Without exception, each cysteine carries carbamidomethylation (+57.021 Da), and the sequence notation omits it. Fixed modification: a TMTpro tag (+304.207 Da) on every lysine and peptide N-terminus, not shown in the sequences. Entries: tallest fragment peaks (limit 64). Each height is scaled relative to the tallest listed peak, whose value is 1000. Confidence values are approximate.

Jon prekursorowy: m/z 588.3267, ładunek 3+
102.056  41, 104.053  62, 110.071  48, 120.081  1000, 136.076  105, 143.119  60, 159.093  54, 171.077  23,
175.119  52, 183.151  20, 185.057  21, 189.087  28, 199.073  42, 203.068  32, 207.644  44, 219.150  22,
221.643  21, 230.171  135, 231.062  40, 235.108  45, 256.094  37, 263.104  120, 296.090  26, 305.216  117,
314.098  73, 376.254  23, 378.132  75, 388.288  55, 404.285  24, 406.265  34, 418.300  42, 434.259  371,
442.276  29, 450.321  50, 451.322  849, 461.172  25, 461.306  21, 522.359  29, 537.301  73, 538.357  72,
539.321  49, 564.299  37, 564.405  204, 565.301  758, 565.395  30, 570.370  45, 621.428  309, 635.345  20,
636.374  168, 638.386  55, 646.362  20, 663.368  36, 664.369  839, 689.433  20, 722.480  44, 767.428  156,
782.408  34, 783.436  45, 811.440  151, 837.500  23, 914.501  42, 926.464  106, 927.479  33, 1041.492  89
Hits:
1. EMVFDDTGLK (very strong, 99%)
Modified residues: only the fixed ones
Chemical formula: C66[13C]14H129N13[15N]4O24S
Monoisotopic mass: 1761.9468 Da
Precursor error: +6.5 ppm
Organism: Mus musculus
Precursor neutral mass: 1761.958 Da
Fragment ions: 102.056 -> imm. E | 104.053 -> imm. M | 120.081 -> imm. F | 203.068 -> internal DD-CO | 231.062 -> internal DD | 235.108 -> internal FD-CO | 263.104 -> internal FD | 305.216 -> cleaved tag | 378.132 -> internal FDD | 406.265 -> a1 | 434.259 -> b1 | 451.322 -> y1 | 537.301 -> a2 | 564.405 -> y2 | 565.301 -> b2 | 621.428 -> y3 | 636.374 -> a3 | 646.362 -> b3-H2O | 664.369 -> b3 | 722.480 -> y4 | 811.440 -> b4 | 837.500 -> y5 | 926.464 -> b5 | 1041.492 -> b6

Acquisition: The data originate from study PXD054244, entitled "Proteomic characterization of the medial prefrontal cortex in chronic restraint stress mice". Sample: Mus musculus. Experimental condition: material: medial prefrontal cortex. The peptides result from digestion with trypsin. The experiment used Orbitrap Fusion Lumos as its mass spectrometer.